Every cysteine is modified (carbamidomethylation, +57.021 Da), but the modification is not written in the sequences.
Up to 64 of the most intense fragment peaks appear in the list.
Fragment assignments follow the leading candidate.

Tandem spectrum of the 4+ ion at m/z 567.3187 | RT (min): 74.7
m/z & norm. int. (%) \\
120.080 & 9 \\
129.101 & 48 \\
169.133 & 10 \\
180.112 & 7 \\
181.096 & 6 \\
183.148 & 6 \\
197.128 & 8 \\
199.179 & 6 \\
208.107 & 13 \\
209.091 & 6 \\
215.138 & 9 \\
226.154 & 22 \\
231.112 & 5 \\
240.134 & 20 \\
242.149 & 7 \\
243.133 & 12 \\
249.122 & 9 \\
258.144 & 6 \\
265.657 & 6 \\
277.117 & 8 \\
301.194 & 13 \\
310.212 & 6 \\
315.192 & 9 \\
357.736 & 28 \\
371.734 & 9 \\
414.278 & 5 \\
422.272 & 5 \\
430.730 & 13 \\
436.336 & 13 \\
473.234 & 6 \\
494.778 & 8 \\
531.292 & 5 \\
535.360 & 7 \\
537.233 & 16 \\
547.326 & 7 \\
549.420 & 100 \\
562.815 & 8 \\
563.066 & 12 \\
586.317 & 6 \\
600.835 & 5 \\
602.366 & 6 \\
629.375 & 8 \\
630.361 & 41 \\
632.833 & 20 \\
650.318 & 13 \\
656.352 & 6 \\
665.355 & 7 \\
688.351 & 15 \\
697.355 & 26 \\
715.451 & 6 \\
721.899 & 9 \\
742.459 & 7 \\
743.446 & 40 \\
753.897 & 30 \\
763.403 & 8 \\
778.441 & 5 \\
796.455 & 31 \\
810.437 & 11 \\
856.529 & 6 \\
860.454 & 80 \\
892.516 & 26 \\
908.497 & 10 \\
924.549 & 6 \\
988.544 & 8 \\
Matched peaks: 120.080 = Imm-F, 129.101 = y1-H2O, 169.133 = internal PV-CO, 197.128 = internal PV, 208.107 = b2-H2O, 209.091 = b2-NH3, 215.138 = internal LE-CO, 226.154 = internal PK, 243.133 = internal LE, 249.122 = internal EF-CO, 258.144 = y2-H2O, 265.657 = b5-H2O²⁺, 277.117 = internal EF, 310.212 = internal PVI, 315.192 = b6-H2O²⁺, 371.734 = b7-H2O²⁺, 422.272 = internal PKPV, 430.730 = y7²⁺, 473.234 = y4-CH4SO, 494.778 = y8²⁺, 531.292 = b5-NH3, 535.360 = internal PKPVI, 537.233 = y4, 562.815 = precursor-H2O⁴⁺, 563.066 = precursor-NH3⁴⁺, 586.317 = y5-CH4SO, 600.835 = y10-CH4SO²⁺, 629.375 = b6-H2O, 630.361 = b6-NH3, 632.833 = y10²⁺, 650.318 = y5, 665.355 = y11-CH4SO²⁺, 688.351 = y11-H2O²⁺, 697.355 = y11²⁺, 721.899 = y12-CH4SO²⁺, 742.459 = b7-H2O, 743.446 = b7-NH3, 753.897 = y12²⁺, 763.403 = y6, 778.441 = y13-CH4SO²⁺, 796.455 = y7-CH4SO, 810.437 = y13²⁺, 856.529 = b8-NH3, 860.454 = y7, 908.497 = y15²⁺, 924.549 = y8-CH4SO, 988.544 = y8
Proposed peptide: QPPKPVILEFEKPLINM(ox)EK
Estimated probability: 0.99
Mods: oxidation on M17
Molecular formula: C105H172N24O29S
Monoisotopic mass: 2265.2443 Da
Error: +0.6 ppm
Explained intensity: 71%
Cleavages seen: 10 of 18
Neutral mass: 2265.246 Da
Order not shown by the fragments: Q1-K4, P5-V6, F10-E11, N16-K19

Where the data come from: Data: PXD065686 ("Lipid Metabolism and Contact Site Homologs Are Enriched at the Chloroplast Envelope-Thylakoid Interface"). Sample source (organism): Lathyrus oleraceus. Conditions of this sample: material: chloroplast membrane fraction; extract: sucrose gradient membrane fraction, in-gel tryptic digest. The digest was prepared with trypsin. Instrument of acquisition: Orbitrap Eclipse.